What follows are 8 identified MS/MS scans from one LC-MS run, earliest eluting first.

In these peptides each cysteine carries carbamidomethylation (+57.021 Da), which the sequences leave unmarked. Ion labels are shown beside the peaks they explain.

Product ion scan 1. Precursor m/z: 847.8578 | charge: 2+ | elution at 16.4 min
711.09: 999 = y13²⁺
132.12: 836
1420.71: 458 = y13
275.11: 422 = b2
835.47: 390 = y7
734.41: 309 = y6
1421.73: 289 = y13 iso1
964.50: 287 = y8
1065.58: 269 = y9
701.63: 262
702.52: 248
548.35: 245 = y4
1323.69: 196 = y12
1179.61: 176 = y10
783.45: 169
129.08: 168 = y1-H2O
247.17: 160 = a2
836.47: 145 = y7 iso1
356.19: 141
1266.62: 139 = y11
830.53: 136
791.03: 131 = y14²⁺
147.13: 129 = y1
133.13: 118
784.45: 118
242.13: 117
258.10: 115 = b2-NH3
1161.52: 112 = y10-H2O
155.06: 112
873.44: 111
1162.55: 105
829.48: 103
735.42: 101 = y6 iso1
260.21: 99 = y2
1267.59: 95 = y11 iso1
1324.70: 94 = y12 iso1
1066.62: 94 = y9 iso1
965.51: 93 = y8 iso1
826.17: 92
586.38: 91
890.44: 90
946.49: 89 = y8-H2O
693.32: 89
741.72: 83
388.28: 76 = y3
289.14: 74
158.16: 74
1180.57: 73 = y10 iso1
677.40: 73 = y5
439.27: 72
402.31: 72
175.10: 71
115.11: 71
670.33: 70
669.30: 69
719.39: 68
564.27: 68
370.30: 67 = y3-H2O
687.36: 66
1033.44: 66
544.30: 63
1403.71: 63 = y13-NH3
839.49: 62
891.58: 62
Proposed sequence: NCPGSNTETGECQLK
P(correct): 0.99
Monoisotopic mass: 1693.7036 Da; From protein: Metalloendopeptidase (A0A913X2K2)

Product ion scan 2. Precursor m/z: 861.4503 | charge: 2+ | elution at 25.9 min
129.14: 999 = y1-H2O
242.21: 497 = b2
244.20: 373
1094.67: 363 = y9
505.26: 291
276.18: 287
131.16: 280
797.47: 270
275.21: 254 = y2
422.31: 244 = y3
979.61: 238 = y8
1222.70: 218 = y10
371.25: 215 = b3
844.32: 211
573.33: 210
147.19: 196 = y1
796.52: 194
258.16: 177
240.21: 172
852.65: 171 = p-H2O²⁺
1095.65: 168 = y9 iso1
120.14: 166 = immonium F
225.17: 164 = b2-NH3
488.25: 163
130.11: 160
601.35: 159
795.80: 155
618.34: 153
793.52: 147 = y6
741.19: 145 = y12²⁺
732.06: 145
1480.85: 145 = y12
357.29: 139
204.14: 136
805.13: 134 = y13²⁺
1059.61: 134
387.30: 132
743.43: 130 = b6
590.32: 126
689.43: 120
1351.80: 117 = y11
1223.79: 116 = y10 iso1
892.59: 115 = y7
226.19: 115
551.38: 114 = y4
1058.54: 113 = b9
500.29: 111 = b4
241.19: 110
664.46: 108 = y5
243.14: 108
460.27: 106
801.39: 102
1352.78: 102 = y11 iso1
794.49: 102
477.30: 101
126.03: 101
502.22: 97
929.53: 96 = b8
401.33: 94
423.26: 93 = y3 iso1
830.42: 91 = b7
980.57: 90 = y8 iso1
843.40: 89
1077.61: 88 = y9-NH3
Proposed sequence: LQEEKDSVELEFKK
P(correct): 0.99
Monoisotopic mass: 1720.8883 Da; From protein: FERM domain-containing protein (A0A913X903)

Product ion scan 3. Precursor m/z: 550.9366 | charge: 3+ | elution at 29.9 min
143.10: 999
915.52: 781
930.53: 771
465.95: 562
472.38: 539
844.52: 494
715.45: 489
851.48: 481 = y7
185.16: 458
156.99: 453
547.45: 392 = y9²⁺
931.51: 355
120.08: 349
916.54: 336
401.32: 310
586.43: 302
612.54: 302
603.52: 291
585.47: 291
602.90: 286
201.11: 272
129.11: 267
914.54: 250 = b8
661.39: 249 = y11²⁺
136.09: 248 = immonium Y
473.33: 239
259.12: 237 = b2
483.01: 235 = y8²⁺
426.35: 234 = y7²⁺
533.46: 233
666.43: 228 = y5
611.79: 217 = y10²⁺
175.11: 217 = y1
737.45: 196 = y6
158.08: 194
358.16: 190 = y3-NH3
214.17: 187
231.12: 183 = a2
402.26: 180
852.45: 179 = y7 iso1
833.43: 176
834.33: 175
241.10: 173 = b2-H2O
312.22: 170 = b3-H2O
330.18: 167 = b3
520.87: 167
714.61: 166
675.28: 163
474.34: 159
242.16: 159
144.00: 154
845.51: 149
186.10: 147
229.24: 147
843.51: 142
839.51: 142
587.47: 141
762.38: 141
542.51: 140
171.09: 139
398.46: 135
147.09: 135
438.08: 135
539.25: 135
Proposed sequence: EEAVEEINAYKAER
P(correct): 0.99
Monoisotopic mass: 1649.7897 Da; From protein: V-type proton ATPase subunit G (A0A913X567)

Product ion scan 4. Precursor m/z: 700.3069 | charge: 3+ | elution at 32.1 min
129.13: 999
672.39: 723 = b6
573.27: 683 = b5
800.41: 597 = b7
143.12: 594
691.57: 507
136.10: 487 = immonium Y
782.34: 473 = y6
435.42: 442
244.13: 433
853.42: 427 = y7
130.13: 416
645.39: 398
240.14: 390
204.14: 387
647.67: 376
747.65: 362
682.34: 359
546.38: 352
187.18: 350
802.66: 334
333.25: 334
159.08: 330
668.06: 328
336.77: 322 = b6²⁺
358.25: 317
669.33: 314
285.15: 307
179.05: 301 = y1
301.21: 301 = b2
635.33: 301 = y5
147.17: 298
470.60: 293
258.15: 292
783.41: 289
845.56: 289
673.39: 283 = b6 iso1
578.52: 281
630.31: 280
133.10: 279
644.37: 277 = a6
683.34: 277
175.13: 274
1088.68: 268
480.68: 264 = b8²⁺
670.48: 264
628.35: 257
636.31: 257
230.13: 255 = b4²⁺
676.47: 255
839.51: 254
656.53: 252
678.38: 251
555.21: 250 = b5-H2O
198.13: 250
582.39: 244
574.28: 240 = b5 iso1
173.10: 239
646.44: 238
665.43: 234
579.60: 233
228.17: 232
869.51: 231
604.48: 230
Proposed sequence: HYASNVQCASQAFNDKVC
P(correct): 0.99
Monoisotopic mass: 2097.8997 Da; From protein: SCP domain-containing protein (A0A913Z044)

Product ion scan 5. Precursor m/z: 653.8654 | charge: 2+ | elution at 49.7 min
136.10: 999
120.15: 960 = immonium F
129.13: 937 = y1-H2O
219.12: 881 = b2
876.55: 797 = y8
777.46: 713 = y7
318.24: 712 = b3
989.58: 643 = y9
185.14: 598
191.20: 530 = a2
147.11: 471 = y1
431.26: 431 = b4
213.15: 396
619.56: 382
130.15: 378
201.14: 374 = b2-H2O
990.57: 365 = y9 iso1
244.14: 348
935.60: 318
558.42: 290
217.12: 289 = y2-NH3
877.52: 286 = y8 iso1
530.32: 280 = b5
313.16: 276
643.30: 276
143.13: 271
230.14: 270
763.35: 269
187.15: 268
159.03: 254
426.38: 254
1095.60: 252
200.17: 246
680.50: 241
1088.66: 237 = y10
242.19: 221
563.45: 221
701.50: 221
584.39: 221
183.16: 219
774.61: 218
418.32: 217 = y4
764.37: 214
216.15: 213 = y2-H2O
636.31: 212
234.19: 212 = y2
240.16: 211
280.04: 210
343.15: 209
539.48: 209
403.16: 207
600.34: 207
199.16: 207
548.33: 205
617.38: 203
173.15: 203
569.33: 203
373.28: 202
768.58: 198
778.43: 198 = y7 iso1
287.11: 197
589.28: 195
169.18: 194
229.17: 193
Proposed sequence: AFVLVTEEAISK
P(correct): 0.99
Monoisotopic mass: 1305.7180 Da; From protein: Alanine--tRNA ligase (A0A913XWS2)

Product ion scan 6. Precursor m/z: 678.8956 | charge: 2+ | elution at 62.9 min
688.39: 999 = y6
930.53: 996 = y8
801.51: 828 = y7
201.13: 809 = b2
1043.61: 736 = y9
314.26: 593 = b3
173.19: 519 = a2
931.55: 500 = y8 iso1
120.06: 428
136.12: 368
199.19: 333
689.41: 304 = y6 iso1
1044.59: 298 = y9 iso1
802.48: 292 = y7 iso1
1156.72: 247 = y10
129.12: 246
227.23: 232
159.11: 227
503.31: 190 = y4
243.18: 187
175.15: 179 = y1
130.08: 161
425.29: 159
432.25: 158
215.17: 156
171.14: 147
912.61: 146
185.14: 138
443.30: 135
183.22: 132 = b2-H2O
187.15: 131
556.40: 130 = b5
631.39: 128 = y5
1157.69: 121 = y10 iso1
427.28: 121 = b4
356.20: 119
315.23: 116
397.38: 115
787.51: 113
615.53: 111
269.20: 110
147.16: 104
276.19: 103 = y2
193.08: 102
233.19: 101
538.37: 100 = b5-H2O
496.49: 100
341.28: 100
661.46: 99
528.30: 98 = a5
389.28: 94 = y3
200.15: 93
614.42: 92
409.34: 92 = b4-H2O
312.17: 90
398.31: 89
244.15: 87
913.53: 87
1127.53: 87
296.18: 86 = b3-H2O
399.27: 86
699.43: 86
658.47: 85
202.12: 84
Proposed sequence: SLLLEIGQNLTR
P(correct): 0.99
Monoisotopic mass: 1355.7773 Da; From protein: Uncharacterized protein (A0A913X6P7)

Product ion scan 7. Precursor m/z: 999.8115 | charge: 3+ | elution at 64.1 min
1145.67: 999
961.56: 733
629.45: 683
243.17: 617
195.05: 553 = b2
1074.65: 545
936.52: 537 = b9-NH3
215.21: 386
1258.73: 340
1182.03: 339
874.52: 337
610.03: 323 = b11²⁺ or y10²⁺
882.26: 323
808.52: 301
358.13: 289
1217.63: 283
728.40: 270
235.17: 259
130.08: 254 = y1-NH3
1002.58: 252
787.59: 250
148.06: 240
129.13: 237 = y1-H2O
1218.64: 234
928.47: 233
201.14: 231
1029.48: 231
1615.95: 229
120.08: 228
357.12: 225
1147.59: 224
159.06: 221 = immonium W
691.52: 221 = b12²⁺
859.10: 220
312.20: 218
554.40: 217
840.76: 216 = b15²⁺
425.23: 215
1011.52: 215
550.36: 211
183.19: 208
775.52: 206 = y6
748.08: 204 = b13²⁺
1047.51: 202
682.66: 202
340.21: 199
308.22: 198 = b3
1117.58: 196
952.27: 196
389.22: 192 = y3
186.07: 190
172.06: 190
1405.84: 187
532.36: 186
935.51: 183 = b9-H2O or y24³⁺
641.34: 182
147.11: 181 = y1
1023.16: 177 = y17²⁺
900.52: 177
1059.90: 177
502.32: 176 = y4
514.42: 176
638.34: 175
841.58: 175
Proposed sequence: GHLDDSLQSHQYLADVDEAQSWLLEK
P(correct): 0.90
Monoisotopic mass: 2996.4152 Da; From protein: Spectrin alpha chain (A0A913XIN2)

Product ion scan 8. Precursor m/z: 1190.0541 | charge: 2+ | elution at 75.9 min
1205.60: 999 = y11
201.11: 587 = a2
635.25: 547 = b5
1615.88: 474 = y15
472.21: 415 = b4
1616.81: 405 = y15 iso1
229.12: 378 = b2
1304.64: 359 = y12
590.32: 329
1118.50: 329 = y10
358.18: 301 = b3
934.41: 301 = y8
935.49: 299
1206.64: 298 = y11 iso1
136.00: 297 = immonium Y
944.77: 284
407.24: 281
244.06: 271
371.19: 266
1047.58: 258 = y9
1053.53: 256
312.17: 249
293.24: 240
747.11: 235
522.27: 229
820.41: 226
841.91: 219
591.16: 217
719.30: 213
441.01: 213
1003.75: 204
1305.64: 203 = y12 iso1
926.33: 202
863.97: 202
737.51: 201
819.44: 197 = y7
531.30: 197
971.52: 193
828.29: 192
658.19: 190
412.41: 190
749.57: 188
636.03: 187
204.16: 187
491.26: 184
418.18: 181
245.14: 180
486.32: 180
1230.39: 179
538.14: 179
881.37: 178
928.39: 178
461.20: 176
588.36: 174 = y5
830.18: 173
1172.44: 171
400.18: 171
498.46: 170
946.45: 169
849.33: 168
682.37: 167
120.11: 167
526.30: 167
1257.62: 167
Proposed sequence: DIENYEPDVVSALDCANDVLK
P(correct): 0.99
Monoisotopic mass: 2378.0948 Da

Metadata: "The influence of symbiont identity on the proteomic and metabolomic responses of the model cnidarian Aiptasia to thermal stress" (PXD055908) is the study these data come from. Sample organism: Exaiptasia diaphana. The proteins had been digested by trypsin. The instrument in this experiment was Orbitrap Fusion Lumos; ions were fragmented by HCD. Expect fragment mass errors of up to 0.5 m/z.